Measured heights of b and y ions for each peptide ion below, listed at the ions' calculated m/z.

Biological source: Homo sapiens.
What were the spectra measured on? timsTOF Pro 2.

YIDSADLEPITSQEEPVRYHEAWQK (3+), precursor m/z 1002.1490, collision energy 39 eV
277.155   43 b2;
392.182   34 b3;
461.251   69 y3;
479.214   68 b4;
550.251   19 b5;
661.330   36 y5;
665.278   82 b6;
778.362   21 b7;
907.404   68 b8;
944.453   11 y15++;
1004.457   11 b9;
1049.521   100 y17++;
1114.043   51 y18++;
1170.585   53 y19++;
1172.558   60 b20++;
1228.098   50 y20++;
1263.617   10 y21++;
1307.133   42 y22++;
1313.675   14 y10;
1364.646   42 y23++;
1365.638   12 b23++;
1421.188   85 y24++

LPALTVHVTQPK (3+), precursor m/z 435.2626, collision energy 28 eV
237.140   89 y4++;
244.166   59 y2;
282.181   48 b3;
355.203   61 y6++;
455.261   46 y8++;
473.272   25 y4;
511.803   45 y9++;
547.322   100 y10++;
572.340   12 y5;
709.399   68 y6;
909.515   29 y8;
1022.599   12 y9

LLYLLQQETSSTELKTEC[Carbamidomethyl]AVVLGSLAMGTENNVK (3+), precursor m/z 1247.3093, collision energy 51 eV
390.239   81 b3;
474.267   13 y4;
503.323   28 b4;
603.310   50 y5;
616.407   83 b5;
704.357   13 y6;
744.465   55 b6;
761.379   28 y7;
766.411   62 y15++;
872.524   68 b7;
892.419   56 y8;
963.456   28 y9;
989.523   79 b17++;
1076.541   14 y10;
1105.057   27 b19++;
1117.580   14 y21++;
1154.591   38 b20++;
1163.573   14 y11;
1204.125   100 b21++;
1220.594   15 y12;
1232.625   86 y23++;
1260.667   13 b22++;
1333.678   51 y13;
1424.754   28 b26++;
1432.746   54 y14;
1434.702   55 y27++;
1498.731   26 y28++;
1518.785   27 b28++;
1562.760   91 y29++

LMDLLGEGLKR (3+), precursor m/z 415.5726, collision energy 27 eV
330.195   100 y6++;
360.159   22 b3;
386.737   41 y7++;
473.319   37 y4;
586.327   29 b5;
602.362   42 y5;
659.383   49 y6;
772.468   32 y7;
1000.579   12 y9

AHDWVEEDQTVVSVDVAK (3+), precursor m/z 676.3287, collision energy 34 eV
324.130   43 b3;
432.245   96 y4;
434.185   37 b7++;
510.210   14 b4;
531.314   13 y5;
555.728   46 b9++;
580.812   8 y11++;
606.252   12 b10++;
609.278   42 b5;
618.346   58 y6;
717.414   100 y7;
738.321   44 b6;
816.483   39 y8;
867.363   36 b7;
905.418   29 b16++;
917.530   26 y9;
982.390   16 b8;
1110.449   23 b9;
1211.496   8 b10;
1310.565   34 b11

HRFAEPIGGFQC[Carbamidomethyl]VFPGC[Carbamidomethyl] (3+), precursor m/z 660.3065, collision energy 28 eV
236.070   67 y2;
294.167   8 b2;
333.123   64 y3;
369.688   35 b6++;
480.191   48 y4;
512.273   34 b4;
556.785   14 b10++;
620.815   51 b11++;
641.315   38 b5;
700.830   55 b12++;
738.368   31 b6;
750.364   100 b13++;
823.898   34 b14++;
851.452   29 b7;
900.936   21 b16++;
965.495   7 b9;
1240.622   26 b11

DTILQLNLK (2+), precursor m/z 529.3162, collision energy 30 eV
217.082   26 b2;
260.197   47 y2;
330.166   75 b3;
374.240   50 y3;
487.324   52 y4;
615.382   100 y5;
684.393   21 b6;
728.466   71 y6;
841.551   11 y7